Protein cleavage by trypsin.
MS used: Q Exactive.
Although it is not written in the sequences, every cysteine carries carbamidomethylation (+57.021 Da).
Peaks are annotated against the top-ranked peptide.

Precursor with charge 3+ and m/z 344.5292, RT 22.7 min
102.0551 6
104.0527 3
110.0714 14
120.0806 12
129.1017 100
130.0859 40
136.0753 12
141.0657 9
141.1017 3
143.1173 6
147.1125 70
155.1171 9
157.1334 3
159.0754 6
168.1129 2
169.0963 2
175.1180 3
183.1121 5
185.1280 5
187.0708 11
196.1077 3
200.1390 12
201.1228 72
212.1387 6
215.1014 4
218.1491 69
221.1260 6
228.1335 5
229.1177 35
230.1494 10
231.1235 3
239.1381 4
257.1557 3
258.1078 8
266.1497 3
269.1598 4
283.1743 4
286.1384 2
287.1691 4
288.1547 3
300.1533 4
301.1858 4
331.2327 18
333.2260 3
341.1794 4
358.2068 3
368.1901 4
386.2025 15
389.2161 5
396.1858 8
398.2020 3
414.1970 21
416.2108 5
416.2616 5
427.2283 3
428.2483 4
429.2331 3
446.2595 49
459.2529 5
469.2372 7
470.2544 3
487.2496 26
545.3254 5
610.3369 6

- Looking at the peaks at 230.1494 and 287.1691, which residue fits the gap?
  Between the peaks lies a gap of 57.0197, matching glycine (G), for which the residue mass is 57.0215.

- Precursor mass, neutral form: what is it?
  First m/z − 1.00728, then × 3: 1030.566 Da.

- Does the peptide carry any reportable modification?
  Negative.

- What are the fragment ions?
  m/z 102.0551: immonium E
m/z 129.1017: y(1)-H2O
m/z 130.0859: y(1)-NH3
m/z 147.1125: y(1)
m/z 157.1334: internal-LA-CO
m/z 159.0754: internal-GE-CO
m/z 185.1280: internal-LA
m/z 187.0708: internal-GE
m/z 200.1390: y(2)-H2O
m/z 201.1228: y(2)-NH3
m/z 212.1387: b(2)-H2O
m/z 215.1014: internal-VD
m/z 218.1491: y(2)
m/z 229.1177: internal-DL
m/z 230.1494: b(2)
m/z 258.1078: internal-GEA
m/z 269.1598: b(3)-H2O
m/z 286.1384: internal-AVD
m/z 287.1691: b(3)
m/z 300.1533: internal-EAV
m/z 331.2327: y(3)
m/z 386.2025: internal-KGEA
m/z 398.2020: b(4)-H2O
m/z 416.2108: b(4)
m/z 428.2483: y(4)-H2O
m/z 429.2331: y(4)-NH3
m/z 446.2595: y(4)
m/z 459.2529: a(5)
m/z 469.2372: b(5)-H2O
m/z 487.2496: b(5)
m/z 545.3254: y(5)

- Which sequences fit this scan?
  * TKGEAVDLAK | firm

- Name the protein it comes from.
  Triosephosphate isomerase (tpiA, A0AA87TG34, Treponema medium), residues 15 to 24.

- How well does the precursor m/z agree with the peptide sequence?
  Error in ppm: -0.1 (calculated m/z 344.5292).

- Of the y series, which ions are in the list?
  y1, y2, y3, y4 and y5.

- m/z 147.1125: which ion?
  The ion y(1) gives the peak at m/z 147.1125; it corresponds to the last residue (K), charge 1+.